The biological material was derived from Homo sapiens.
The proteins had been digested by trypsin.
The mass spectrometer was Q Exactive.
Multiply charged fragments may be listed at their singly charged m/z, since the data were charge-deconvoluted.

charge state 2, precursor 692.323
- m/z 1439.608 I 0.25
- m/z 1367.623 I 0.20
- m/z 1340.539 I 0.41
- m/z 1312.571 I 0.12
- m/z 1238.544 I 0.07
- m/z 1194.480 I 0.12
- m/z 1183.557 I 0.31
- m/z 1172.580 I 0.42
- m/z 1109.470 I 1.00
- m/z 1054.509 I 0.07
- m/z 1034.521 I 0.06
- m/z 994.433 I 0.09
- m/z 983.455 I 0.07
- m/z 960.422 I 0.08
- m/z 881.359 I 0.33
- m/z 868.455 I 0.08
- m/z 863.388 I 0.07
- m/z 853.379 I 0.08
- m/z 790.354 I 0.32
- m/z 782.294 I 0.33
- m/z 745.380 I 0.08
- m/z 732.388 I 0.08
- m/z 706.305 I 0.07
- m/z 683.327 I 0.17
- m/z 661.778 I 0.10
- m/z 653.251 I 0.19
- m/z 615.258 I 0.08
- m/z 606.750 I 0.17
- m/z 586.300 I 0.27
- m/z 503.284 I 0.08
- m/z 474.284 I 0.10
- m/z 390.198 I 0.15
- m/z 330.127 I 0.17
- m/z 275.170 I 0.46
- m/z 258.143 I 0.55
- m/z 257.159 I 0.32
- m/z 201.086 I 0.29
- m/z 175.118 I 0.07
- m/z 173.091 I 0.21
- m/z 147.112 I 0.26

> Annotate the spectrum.
ion	m/z
y1 +K	147.112
y2 +Q	275.170
y3 +D	390.198
y4 +L	503.284
y7 +HEV	868.455
y9 +AD	1054.509
y10 +E	1183.557
b2 +AE	201.086
b3 +E	330.127
b6 +ADH	653.251
b7 +E	782.294
b8 +V	881.359
b9 +L	994.433
b10 +D	1109.470
y2-H2O	257.159
y2-NH3	258.143
a2	173.091

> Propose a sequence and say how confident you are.
AEEADHEVLDQK (secure, 99%)

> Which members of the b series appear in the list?
b2, b3, b6, b7, b8, b9 and b10.

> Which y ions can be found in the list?
y1, y2, y3, y4, y7, y9 and y10.

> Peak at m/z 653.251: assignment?
The ion observed at m/z 653.251 is b6. It represents the first 6 residues (AEEADH), charge 1+.